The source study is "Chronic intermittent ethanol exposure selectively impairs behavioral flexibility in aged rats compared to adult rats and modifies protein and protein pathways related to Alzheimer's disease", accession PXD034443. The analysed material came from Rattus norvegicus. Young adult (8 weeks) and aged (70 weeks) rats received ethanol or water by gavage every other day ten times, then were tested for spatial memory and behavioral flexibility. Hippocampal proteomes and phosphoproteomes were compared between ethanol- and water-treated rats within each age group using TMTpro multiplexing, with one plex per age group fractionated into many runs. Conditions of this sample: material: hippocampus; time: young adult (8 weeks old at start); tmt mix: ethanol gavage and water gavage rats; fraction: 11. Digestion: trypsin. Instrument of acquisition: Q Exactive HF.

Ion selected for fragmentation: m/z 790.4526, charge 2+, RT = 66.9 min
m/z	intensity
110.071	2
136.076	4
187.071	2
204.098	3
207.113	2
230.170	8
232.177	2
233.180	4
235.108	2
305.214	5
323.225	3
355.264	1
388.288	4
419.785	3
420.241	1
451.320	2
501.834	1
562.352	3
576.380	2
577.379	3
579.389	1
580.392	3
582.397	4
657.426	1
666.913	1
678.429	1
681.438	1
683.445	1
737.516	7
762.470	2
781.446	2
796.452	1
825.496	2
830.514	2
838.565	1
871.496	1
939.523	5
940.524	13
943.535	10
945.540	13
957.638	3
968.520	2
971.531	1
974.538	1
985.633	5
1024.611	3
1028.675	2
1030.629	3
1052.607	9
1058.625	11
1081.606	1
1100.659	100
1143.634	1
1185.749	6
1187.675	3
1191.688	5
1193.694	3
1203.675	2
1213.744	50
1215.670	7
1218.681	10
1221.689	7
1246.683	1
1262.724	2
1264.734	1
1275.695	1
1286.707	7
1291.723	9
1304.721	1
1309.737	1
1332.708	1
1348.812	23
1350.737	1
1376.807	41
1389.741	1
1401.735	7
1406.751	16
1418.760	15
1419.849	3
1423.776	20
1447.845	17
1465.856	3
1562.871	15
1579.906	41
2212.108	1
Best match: (tmtpro)-K(tmtpro)TFDLYAN
Confidence in the match: 99%
Modified residues: a TMTpro tag on the N-terminus and a TMTpro tag on K1; Cleavages seen: 7 of 7; Source protein: Isocitrate dehydrogenase [NAD] subunit alpha, mitochondrial (Idh3a, Q99NA5); Residues: 116-123; Species: Rattus norvegicus; Specificity: one end was not made by the enzyme; Residues whose order the peaks leave open: none
Peak labels:
  204.098 y2
  737.516 b1
  838.565 b2
  985.633 b3
  1100.659 b4
  1213.744 b5
  1376.807 b6
  1447.845 b7
  187.071 y2-NH3
  957.638 a3
  1185.749 a5
  1348.812 a6
  1419.849 a7
  781.446 p-H2O++
  1579.906 p
  136.076 imm Y
  305.214 cleaved tag